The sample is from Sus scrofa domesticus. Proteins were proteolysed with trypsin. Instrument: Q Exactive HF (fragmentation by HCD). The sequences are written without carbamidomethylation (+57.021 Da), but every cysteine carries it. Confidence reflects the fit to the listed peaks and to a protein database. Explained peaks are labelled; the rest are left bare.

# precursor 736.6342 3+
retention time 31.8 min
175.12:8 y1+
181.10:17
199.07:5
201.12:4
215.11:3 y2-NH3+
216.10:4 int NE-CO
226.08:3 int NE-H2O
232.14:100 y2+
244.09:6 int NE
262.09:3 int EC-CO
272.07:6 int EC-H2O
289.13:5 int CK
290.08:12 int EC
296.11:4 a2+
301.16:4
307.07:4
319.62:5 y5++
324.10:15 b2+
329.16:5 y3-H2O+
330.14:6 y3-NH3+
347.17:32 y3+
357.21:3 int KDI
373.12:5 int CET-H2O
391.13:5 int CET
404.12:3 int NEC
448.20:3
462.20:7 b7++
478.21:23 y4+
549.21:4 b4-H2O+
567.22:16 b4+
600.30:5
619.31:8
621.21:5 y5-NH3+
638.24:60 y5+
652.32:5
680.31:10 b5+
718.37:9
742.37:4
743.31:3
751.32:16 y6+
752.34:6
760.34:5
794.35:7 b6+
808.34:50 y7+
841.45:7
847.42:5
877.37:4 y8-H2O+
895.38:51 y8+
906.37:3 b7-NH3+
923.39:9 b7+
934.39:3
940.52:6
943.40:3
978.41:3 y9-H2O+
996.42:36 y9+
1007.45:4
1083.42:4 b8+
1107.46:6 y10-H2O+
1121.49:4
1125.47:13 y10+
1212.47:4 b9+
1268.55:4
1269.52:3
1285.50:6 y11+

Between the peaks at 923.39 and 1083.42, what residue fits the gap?
Peak-to-peak difference 160.03; matches cysteine (C) with carbamidomethylation, residue mass 160.03.

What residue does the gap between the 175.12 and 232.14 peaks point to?
gap=57.02; residue=glycine (G); residue mass=57.02

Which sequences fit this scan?
YCKDINECETSGICMN[Deamidated]GR
Reliability: confident, 99%
Other contenders: none found

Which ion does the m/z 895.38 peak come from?
The ion y8+ gives the peak at m/z 895.38; it corresponds to the last 8 residues (SGICMNGR), charge 1+.